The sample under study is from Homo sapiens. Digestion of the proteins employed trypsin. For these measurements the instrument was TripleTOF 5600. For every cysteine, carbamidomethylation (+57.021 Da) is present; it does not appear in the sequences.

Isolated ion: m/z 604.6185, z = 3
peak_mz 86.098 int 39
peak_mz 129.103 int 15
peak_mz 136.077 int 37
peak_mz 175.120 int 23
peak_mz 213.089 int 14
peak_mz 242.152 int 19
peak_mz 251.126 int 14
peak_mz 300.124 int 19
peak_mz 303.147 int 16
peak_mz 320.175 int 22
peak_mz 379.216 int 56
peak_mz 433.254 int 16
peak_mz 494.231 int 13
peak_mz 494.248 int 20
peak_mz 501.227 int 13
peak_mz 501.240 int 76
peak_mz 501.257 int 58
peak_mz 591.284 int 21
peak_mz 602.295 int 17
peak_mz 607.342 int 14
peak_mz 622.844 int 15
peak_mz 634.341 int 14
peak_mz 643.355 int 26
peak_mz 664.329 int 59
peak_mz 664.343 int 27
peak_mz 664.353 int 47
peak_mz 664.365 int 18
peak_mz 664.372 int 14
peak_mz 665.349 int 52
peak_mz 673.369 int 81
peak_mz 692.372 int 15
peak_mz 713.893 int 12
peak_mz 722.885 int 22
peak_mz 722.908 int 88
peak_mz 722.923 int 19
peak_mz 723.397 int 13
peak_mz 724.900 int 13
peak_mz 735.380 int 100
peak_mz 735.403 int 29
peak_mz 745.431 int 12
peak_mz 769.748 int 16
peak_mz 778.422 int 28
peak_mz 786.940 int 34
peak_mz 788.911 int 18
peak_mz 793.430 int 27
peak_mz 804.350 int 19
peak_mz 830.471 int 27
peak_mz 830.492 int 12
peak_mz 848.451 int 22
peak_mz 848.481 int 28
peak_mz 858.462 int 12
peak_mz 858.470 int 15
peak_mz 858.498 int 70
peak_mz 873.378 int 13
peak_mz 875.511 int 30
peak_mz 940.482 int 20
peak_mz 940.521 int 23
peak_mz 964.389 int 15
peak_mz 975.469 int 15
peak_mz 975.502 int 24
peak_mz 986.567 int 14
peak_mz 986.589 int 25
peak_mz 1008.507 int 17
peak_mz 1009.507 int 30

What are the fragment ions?
175.120	y(1) +R
379.216	y(3) +GF
494.231	y(4) +D
664.343	y(6) +GL
735.380	y(7) +A
848.451	y(8) +L
1008.507	y(9) +C
242.152	b(2) +LQ
804.350	b(7)
964.389	b(8) +C
86.098	L/I immonium

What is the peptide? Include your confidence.
LQESCSVCLAGLDGFR (prob. 99%)

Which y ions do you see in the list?
y1, y3, y4, y6, y7, y8 and y9.

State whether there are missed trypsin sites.
None.

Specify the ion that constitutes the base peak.
m/z 735.380 is due to y(7), that is, the last 7 residues (AGLDGFR), charge 1+.